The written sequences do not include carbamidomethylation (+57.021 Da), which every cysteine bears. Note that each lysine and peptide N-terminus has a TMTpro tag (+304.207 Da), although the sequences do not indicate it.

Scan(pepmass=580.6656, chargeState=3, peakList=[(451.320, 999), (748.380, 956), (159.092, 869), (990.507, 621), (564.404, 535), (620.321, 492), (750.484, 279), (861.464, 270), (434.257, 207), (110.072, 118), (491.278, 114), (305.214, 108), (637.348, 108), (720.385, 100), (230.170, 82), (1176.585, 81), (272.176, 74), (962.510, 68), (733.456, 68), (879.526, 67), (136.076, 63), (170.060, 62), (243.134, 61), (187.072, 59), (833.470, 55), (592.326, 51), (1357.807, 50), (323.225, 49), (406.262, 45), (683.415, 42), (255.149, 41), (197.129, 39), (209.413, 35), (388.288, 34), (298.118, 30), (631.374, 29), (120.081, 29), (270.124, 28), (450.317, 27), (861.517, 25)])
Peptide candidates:
  EGEQLEWLK, very high
Modified residues: only the fixed ones; Elemental formula: C67[13C]14H128N14[15N]4O23; Precursor mass error: -0.1 ppm; Explained intensity: 87%; Observed mass: 1738.975 Da; Order not shown by the fragments: none
Ions assigned: 451.320 y1, 564.404 y2, 750.484 y3, 879.526 y4, 434.257 b1, 491.278 b2, 620.321 b3, 748.380 b4, 861.464 b5, 990.507 b6, 1176.585 b7, 733.456 y3-NH3, 861.517 y4-H2O, 406.262 a1, 592.326 a3, 720.385 a4, 833.470 a5, 962.510 a6, 187.072 internal-GE, 243.134 internal-LE, 159.092 imm(W), 305.214 cleaved tag

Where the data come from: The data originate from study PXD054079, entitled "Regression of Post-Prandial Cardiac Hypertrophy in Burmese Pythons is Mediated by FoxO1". organism=Python bivittatus. Protein digestion was performed with trypsin. The data come from Q Exactive HF-X. The peak lists were processed by MaxQuant, which moves fragments of known charge to their 1+ m/z.